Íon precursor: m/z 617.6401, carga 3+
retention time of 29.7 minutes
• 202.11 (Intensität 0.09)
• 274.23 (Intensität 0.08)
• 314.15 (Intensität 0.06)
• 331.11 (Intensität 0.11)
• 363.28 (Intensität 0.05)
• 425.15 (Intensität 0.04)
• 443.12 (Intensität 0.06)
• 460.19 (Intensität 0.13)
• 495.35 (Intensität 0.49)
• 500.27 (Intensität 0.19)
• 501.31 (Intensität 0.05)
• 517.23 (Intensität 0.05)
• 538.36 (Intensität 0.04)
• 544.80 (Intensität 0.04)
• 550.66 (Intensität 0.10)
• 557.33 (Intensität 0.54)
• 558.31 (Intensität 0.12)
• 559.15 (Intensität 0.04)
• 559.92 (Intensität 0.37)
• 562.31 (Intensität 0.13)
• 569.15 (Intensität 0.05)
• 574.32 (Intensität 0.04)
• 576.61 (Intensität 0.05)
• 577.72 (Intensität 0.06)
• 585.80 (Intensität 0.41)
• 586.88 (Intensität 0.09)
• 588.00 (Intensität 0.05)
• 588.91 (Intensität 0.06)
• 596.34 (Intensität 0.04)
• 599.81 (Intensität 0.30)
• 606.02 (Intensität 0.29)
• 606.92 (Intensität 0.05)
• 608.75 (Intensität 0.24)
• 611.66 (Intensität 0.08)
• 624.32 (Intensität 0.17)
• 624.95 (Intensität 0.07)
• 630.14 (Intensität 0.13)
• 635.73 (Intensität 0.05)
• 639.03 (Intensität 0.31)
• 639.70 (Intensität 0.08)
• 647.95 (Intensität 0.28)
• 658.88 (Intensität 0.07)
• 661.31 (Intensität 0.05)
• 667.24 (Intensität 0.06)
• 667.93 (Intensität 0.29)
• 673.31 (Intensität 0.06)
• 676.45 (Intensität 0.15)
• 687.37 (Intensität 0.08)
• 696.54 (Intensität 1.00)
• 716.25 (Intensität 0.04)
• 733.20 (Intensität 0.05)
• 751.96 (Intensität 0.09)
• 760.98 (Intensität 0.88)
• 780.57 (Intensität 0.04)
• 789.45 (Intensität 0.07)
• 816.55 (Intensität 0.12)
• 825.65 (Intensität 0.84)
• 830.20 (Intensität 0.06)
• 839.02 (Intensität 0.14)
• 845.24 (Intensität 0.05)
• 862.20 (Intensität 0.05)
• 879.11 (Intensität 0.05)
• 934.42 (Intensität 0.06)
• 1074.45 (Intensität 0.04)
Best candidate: SNEEGSEEK(+304.21)GPEVR, 0.99
Modifications: a TMTpro tag on K9
Formula: C69[13C]7H124N20[15N]2O31
Monoisotopic mass: 1849.8978 Da
Precursor error: +0.3 ppm
Organism: Homo sapiens
Residues the ladder does not order: S1-N2, P11-E12
Ions assigned:
ion	m/z
y2	274.23
y4	500.27
y5	557.33
y6++	495.35
y7++	559.92
y8++	624.32
y10++	696.54
y11++	760.98
y12++	825.65
b2	202.11
b3	331.11
b4	460.19
b5	517.23
b7	733.20
b8	862.20
b9++	647.95
b10++	676.45
b12++	789.45
b13++	839.02
y11-H2O++	751.96
y12-H2O++	816.55
b3-NH3	314.15
b4-NH3	443.12
b9-H2O++	639.03
y12+++ or y7-H2O++	550.66
y4 13C	501.31
y5 13C	558.31

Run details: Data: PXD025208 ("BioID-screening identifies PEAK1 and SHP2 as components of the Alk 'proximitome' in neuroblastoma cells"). Sample source (organism): Homo sapiens. The peptides result from digestion with trypsin. Instrument: Orbitrap Fusion Lumos, CID. Fragments were measured at unit resolution, so match them within 0.5 m/z.